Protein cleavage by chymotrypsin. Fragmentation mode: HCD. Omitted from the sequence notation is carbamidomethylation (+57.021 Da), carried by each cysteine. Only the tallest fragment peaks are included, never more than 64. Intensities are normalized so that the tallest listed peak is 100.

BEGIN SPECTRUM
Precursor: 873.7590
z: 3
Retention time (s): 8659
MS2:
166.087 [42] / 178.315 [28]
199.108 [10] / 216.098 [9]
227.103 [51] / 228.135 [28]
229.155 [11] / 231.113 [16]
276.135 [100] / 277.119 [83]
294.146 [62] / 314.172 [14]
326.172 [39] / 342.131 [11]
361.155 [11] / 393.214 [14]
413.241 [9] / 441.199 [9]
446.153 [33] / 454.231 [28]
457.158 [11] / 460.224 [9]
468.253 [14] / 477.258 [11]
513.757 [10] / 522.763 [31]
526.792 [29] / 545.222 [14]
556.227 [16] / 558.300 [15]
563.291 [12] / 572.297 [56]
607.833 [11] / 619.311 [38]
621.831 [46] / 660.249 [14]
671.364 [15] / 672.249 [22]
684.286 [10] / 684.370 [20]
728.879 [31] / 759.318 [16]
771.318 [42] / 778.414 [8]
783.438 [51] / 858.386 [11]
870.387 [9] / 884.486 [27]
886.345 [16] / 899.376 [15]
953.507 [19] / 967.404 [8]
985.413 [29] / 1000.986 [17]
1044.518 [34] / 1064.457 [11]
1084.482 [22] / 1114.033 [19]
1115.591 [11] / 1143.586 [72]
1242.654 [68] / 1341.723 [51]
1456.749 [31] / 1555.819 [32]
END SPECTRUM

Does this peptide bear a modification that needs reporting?
None to report.

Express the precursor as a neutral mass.
Subtract 1.00728 from the m/z and multiply the result by 3: 2618.255 Da.

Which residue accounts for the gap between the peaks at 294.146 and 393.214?
The match is valine (V): gap 99.068, residue mass 99.068.

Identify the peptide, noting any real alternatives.
1. ISRTPEVTCVVVDVSQDDPEVQF, 99%

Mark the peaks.
y1: 166.087
int. TP: 199.108
int. SQ: 216.098
int. PE: 227.103
int. VQ: 228.135
y2-H2O: 276.135
y2-NH3: 277.119
y2: 294.146
int. VVD: 314.172
int. PEV: 326.172
int. DPE: 342.131
int. VTC: 361.155
y3: 393.214
int. VVVD: 413.241
int. DPEV: 441.199
int. SQDD: 446.153
int. PEVQ: 454.231
int. DDPE: 457.158
int. VTCV: 460.224
b9-H2O(2+): 513.757
b9(2+): 522.763
b10-H2O(2+): 563.291
b10(2+): 572.297
y5: 619.311
b11(2+): 621.831
b12(2+): 671.364
b6: 684.370
b13(2+): 728.879
b14(2+): 778.414
b7: 783.438
b8: 884.486
b18(2+): 1000.986
b9: 1044.518
y9: 1064.457
b20(2+): 1114.033
a10: 1115.591
b10: 1143.586
b11: 1242.654
b12: 1341.723
b13: 1456.749
b14: 1555.819